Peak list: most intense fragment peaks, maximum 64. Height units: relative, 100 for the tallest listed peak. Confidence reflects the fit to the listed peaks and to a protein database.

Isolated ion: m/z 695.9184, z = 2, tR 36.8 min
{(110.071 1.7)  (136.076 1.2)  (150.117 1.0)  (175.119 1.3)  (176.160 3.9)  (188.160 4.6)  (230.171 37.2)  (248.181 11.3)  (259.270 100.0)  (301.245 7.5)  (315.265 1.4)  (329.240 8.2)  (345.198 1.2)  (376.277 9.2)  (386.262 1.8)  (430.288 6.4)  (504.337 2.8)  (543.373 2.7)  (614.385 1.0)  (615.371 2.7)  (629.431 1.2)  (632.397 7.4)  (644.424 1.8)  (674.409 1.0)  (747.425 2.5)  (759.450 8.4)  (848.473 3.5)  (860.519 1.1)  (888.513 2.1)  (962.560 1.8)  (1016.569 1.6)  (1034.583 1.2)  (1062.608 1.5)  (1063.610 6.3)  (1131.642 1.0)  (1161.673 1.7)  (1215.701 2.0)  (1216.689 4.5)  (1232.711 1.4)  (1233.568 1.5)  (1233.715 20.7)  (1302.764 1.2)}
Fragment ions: 230.171 (cleaved tag), 301.245 (a1), 329.240 (b1), 376.277 (y1), 430.288 (b2), 504.337 (y2), 543.373 (b3), 614.385 (y3-H2O), 615.371 (y3-NH3), 632.397 (y3), 644.424 (b4), 747.425 (y4), 759.450 (b5), 848.473 (y5), 1062.608 (y7)
ID: [TMT6plex]-VTLTDQQK[TMT6plex], 0.99
Formula: C55[13C]8H109N13[15N]2O19 | Theoretical neutral mass: 1389.8233 Da | Explained intensity: 36% | Bond coverage: 7 of 7 | Organism: Bacillus subtilis | Observed mass: 1389.822 Da | Cleavage: one end was not made by the enzyme | Stretches of unproven order: none

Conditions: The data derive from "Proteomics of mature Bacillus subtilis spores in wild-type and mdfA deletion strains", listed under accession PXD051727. Species sampled: Bacillus subtilis PY79. Sample details: strain: PY79; material: mature spores; extract: high pH reversed-phase peptide fraction; fraction: 4. Digestion protease: trypsin. MS used: Orbitrap Fusion.